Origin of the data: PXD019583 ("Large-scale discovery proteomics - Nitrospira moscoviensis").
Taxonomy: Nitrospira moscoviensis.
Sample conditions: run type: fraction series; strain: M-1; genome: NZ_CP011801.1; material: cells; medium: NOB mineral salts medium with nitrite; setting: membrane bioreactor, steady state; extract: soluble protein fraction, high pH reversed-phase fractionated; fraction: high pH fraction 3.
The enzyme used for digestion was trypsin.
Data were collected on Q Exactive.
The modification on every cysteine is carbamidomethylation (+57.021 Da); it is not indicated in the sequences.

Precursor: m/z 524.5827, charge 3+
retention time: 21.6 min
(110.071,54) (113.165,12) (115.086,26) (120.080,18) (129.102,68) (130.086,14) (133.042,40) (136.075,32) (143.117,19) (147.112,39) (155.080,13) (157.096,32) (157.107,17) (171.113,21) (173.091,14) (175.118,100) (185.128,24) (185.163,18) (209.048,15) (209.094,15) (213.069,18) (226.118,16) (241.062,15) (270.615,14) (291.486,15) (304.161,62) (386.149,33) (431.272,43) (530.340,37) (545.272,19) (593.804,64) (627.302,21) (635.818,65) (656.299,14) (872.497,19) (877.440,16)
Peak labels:
175.118,y1
431.272,y3
530.340,y4
872.497,y8
545.272,y10²⁺
593.804,y11²⁺
386.149,b3
157.107,y1-H2O
133.042,a1
Best match: CPQPGCGGDLVQKR
Est. probability: 0.90
Calculated monoisotopic mass: 1570.7344 Da; Error: -5.2 ppm; Explained intensity: 35%; Bonds covered: 6 of 13; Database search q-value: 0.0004; From protein: DNA topoisomerase 1 (topA, A0A0K2G8P4); Position in protein: 705-718; Species: Nitrospira moscoviensis; Residues the ladder does not order: C1-Q3, G5-C6, G7-L10, Q12-K13